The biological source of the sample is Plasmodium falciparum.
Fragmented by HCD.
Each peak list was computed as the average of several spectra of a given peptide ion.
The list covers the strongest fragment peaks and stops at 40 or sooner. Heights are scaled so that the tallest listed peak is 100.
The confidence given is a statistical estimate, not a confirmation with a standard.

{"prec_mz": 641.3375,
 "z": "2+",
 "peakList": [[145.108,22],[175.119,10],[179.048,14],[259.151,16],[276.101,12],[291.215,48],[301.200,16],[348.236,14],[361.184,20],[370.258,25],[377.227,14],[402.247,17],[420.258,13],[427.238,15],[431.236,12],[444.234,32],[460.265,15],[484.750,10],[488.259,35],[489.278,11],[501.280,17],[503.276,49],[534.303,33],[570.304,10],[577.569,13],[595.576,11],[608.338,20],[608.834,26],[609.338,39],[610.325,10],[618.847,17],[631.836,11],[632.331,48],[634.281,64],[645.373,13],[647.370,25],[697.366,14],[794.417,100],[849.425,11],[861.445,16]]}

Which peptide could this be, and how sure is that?
[+144.1021]-NTQPYNEK[+144.1021] (prob. 99%)

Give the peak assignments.
145.108 is tag ion | 259.151 is b1 | 291.215 is y1 | 402.247 is y2-H2O | 420.258 is y2 | 460.265 is a3 | 488.259 is b3 | 534.303 is y3 | 632.331 is parent-H2O^2 | 697.366 is y4 | 794.417 is y5

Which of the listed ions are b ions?
b1 and b3.

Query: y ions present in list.
y1, y2, y3, y4 and y5.

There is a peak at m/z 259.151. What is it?
m/z 259.151 is labelled b1, which refers to the first residue (N), charge 1+.